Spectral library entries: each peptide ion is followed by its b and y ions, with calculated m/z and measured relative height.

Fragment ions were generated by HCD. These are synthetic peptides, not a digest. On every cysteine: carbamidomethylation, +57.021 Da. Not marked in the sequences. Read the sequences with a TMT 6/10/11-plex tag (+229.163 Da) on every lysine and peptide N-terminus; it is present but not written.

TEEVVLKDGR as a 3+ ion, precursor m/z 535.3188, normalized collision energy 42
175.119 [11] y1
232.140 [100] y2
331.218 [6] b1
347.167 [4] y3
352.716 [1] y4²⁺
409.258 [2] y5²⁺
458.793 [2] y6²⁺
460.260 [10] b2
508.327 [4] y7²⁺
572.848 [3] y8²⁺
589.303 [23] b3
629.395 [4] b7²⁺
637.369 [3] y9²⁺
686.908 [20] b8²⁺
688.371 [18] b4
704.425 [2] y4
715.419 [6] b9²⁺
787.440 [8] b5
817.509 [2] y5
900.524 [3] b6
916.578 [2] y6

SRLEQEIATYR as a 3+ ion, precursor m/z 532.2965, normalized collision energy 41
175.119 [73] y1
237.155 [18] b2²⁺
293.697 [2] b3²⁺
317.202 [7] b1
338.182 [13] y2
358.219 [23] b4²⁺
422.248 [13] b5²⁺
439.230 [19] y3
486.769 [100] b6²⁺
510.267 [61] y4
543.311 [44] b7²⁺
578.830 [39] b8²⁺
623.351 [42] y5
629.354 [9] b9²⁺
639.844 [3] y10²⁺
710.885 [10] b10²⁺
715.430 [9] b4
752.394 [25] y6
843.489 [3] b5
880.452 [19] y7
972.531 [14] b6
1009.495 [11] y8
1085.615 [3] b7
1122.579 [8] y9
1156.652 [4] b8

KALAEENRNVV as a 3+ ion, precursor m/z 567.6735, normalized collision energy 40
118.086 [11] y1
217.155 [11] y2
294.218 [43] b1²⁺
329.736 [71] b2²⁺
386.278 [92] b3²⁺
421.797 [67] b4²⁺
486.318 [94] b5²⁺
550.839 [100] b6²⁺
587.428 [17] b1
601.342 [64] y5
607.861 [57] b7²⁺
730.384 [24] y6
859.427 [17] y7
930.464 [54] y8
1043.548 [17] y9
1114.585 [32] y10

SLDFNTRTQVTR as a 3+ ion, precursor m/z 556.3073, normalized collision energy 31
175.119 [20] y1
276.167 [9] y2
317.202 [2] b1
375.235 [3] y3
430.286 [3] b2
431.249 [3] y7²⁺
503.294 [5] y4
532.290 [6] b7²⁺
545.313 [65] b3
561.804 [100] y9²⁺
582.814 [1] b8²⁺
604.341 [12] y5
619.318 [2] y10²⁺
646.843 [10] b9²⁺
675.860 [3] y11²⁺
692.382 [7] b4
696.378 [17] b10²⁺
746.901 [20] b11²⁺
806.425 [6] b5
907.472 [1] b6

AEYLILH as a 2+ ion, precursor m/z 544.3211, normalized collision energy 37
156.077 [100] y1
269.161 [19] y2
301.207 [5] b1
382.245 [1] y3
430.250 [19] b2
593.313 [55] b3
706.397 [79] b4
819.481 [32] b5
932.565 [5] b6

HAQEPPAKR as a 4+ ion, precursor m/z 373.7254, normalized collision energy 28
175.119 [46] y1
184.118 [13] b1²⁺
219.637 [5] b2²⁺
266.511 [5] y5³⁺
266.692 [1] y2²⁺
283.666 [21] b3²⁺
302.211 [3] y3²⁺
348.187 [7] b4²⁺
350.737 [34] y4²⁺
367.229 [44] b1
396.714 [3] b5²⁺
399.263 [100] y5²⁺
438.266 [23] b2
463.785 [14] y6²⁺
527.814 [7] y7²⁺
563.333 [5] y8²⁺
566.325 [9] b3
695.367 [5] b4
700.467 [4] y4

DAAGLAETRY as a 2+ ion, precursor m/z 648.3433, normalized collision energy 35
182.081 [6] y1
338.182 [4] y2
345.197 [54] b1
416.234 [33] b2
439.230 [100] y3
487.271 [24] b3
544.293 [54] b4
557.806 [23] b9²⁺
568.273 [4] y4
657.377 [73] b5
728.414 [63] b6
752.394 [3] y6
809.415 [14] y7
857.457 [58] b7
880.452 [14] y8
951.489 [45] y9
958.504 [9] b8

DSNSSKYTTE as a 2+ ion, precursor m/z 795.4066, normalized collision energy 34
148.060 [3] y1
249.108 [8] y2
345.197 [88] b1
432.229 [20] b2
539.301 [90] b6²⁺
546.272 [30] b3
620.832 [99] b7²⁺
633.304 [19] b4
671.356 [100] b8²⁺
720.336 [17] b5
721.880 [67] b9²⁺
870.477 [18] y5
957.509 [17] y6
1044.541 [17] y7
1077.594 [4] b6
1158.584 [15] y8
1245.616 [34] y9

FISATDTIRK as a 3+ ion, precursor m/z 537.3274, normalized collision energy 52
266.692 [4] y2²⁺
323.234 [4] y3²⁺
373.758 [17] y4²⁺
376.276 [73] y1
377.239 [100] b1
490.323 [48] b2
532.377 [2] y2
560.830 [2] y8²⁺
577.355 [46] b3
645.461 [2] y3
648.392 [17] b4
746.509 [6] y4
749.440 [4] b5
864.466 [15] b6
1078.598 [2] b8
1120.652 [3] y8

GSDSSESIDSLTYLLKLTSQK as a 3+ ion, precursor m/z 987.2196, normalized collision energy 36
287.192 [9] b1
374.224 [8] b2
376.276 [66] y1
489.251 [100] b3
504.334 [23] y2
576.283 [14] b4
581.882 [27] y6²⁺
591.366 [44] y3
638.424 [30] y7²⁺
663.315 [14] b5
692.414 [75] y4
694.966 [28] y8²⁺
776.497 [21] y9²⁺
792.357 [39] b6
805.498 [81] y5
827.021 [19] y10²⁺
879.389 [31] b7
883.563 [6] y11²⁺
927.079 [55] y12²⁺
984.593 [10] y13²⁺
992.473 [24] b8
1078.080 [71] b16²⁺
1084.651 [20] y15²⁺
1107.500 [85] b9
1134.622 [31] b17²⁺
1162.756 [54] y6
1185.146 [18] b18²⁺
1192.688 [6] y17²⁺
1194.532 [24] b10
1228.662 [10] b19²⁺
1236.204 [41] y18²⁺
1275.840 [36] y7
1292.692 [10] b20²⁺
1307.616 [12] b11
1337.234 [5] y20²⁺
1388.924 [17] y8
1408.664 [17] b12
1551.987 [12] y9
1571.727 [8] b13
1653.035 [8] y10
1684.812 [7] b14
1797.896 [6] b15

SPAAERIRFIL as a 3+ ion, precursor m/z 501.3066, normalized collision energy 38
132.102 [43] y1
245.186 [10] y2
317.202 [74] b1
409.274 [46] y6²⁺
414.255 [4] b2
421.240 [32] b6²⁺
473.795 [4] y7²⁺
477.782 [9] b7²⁺
485.292 [100] b3
509.314 [4] y8²⁺
544.832 [3] y9²⁺
548.355 [22] y4
555.833 [10] b8²⁺
556.329 [61] b4
593.359 [52] y10²⁺
629.367 [4] b9²⁺
661.440 [32] y5
685.372 [23] b5

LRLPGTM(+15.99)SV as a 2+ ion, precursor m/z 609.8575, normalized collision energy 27
118.086 [6] y1
205.118 [45] y2
343.254 [15] b1
352.154 [12] y3
383.760 [5] b5²⁺
434.284 [11] b6²⁺
499.355 [19] b2
507.802 [77] b7²⁺
551.318 [100] b8²⁺
607.276 [64] y6
612.439 [50] b3
720.360 [12] y7
867.561 [11] b6
876.461 [9] y8
1014.597 [7] b7

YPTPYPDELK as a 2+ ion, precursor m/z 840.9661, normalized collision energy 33
376.276 [29] y1
393.234 [100] b1
415.745 [11] y5²⁺
489.360 [17] y2
490.286 [7] b2
497.276 [2] y6²⁺
545.803 [9] y7²⁺
591.334 [27] b3
596.327 [5] y8²⁺
618.402 [35] y3
644.853 [7] y9²⁺
733.429 [4] y4
830.482 [77] y5
851.450 [16] b5
993.545 [9] y6
1063.530 [13] b7
1090.598 [60] y7
1191.646 [8] y8
1192.572 [5] b8
1288.699 [67] y9

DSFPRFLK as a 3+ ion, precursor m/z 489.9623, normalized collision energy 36
245.184 [1] y2²⁺
345.197 [39] b1
376.276 [56] y1
396.768 [1] y4²⁺
416.729 [32] b5²⁺
432.229 [35] b2
445.295 [13] y5²⁺
489.360 [48] y2
518.829 [8] y6²⁺
546.806 [6] b7²⁺
562.345 [100] y7²⁺
579.298 [67] b3
636.428 [49] y3
676.350 [3] b4